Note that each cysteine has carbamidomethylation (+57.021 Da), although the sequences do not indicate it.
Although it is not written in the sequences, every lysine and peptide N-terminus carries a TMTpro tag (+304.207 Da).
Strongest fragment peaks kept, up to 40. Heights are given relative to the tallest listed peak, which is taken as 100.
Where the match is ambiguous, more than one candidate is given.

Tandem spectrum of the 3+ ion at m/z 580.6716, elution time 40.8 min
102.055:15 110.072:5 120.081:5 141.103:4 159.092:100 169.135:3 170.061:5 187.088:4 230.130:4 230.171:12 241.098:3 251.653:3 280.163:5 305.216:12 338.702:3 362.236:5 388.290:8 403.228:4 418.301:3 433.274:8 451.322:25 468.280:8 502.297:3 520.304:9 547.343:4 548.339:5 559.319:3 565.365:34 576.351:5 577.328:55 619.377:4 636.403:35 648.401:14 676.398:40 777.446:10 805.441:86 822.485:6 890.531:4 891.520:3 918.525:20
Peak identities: 451.32: y1 +K; 565.37: y2 +N; 636.40: y3 +A; 822.49: y4 +W; 362.24: b1 +G; 433.27: b2 +A; 520.30: b3 +S; 577.33: b4 +G; 676.40: b5 +V; 805.44: b6 +E; 918.53: b7 +L; 548.34: y2-NH3; 619.38: y3-NH3; 403.23: y4-NH3²⁺; 502.30: b3-H2O; 559.32: b4-H2O; 648.40: a5; 777.45: a6; 890.53: a7; 102.06: E immonium; 159.09: W immonium; 305.22: intact tag
Possible sequences:
1. GASGVELWANK, 99%
Molecular formula: C66[13C]14H128N16[15N]4O22 | Theoretical neutral mass: 1738.9863 Da | Precursor mass error: +3.8 ppm | Cleavages seen: 10 of 10 | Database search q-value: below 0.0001 | Organism: Mus musculus | Stretches of unproven order: none

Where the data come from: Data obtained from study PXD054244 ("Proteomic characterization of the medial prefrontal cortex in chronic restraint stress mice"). organism=Mus musculus. Sample conditions: material: medial prefrontal cortex. Proteolytic enzyme: trypsin. These spectra were measured on Orbitrap Fusion Lumos.